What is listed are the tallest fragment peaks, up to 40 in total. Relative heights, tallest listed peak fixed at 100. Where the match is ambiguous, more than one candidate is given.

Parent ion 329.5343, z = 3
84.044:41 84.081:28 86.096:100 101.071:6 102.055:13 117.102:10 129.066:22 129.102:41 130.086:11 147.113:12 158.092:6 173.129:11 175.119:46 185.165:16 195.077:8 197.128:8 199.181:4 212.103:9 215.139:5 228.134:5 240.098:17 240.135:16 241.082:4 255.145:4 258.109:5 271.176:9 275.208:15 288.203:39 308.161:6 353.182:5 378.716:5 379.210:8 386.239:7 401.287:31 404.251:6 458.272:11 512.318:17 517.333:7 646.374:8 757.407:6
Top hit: LVQELEKK (prob. 99%)
Formula: C44H79N11O14
Mass error: +0.3 ppm
Matched intensity: 53%
Source protein: 40S ribosomal protein S7 (RPS7, A0A125YZ19)
Protein's organism: Toxoplasma gondii
Precursor neutral mass: 985.581 Da
Residues the ladder does not order: L1-Q3
Explained peaks:
84.044 41 E-H2O immonium
84.081 28 K-NH3 immonium
86.096 100 L/I immonium
101.071 6 Q immonium
102.055 13 E immonium
117.102 10 ?
129.066 22 ?
129.102 41 y(1)-H2O
130.086 11 y(1)-NH3
147.113 12 y(1)
158.092 6 ?
173.129 11 ?
175.119 46 ?
185.165 16 a(2)
195.077 8 ?
197.128 8 ?
199.181 4 ?
212.103 9 ?
215.139 5 ?
228.134 5 ?
240.098 17 ?
240.135 16 ?
241.082 4 ?
255.145 4 ?
258.109 5 ?
271.176 9 ?
275.208 15 y(2)
288.203 39 ?
308.161 6 ?
353.182 5 ?
378.716 5 y(6)-H2O++
379.210 8 y(6)-NH3++
386.239 7 y(3)-H2O
401.287 31 ?
404.251 6 y(3)
458.272 11 ?
512.318 17 ?
517.333 7 y(4)
646.374 8 y(5)
757.407 6 y(6)-NH3

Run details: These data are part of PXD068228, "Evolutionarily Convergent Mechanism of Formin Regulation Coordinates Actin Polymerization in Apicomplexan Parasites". In terms of species, the sample is from Toxoplasma gondii ME49. Experimental condition: strain: ME49; extract: in-gel tryptic digest. Cleavage enzyme: trypsin. Tandem mass spectra were obtained on Orbitrap Eclipse.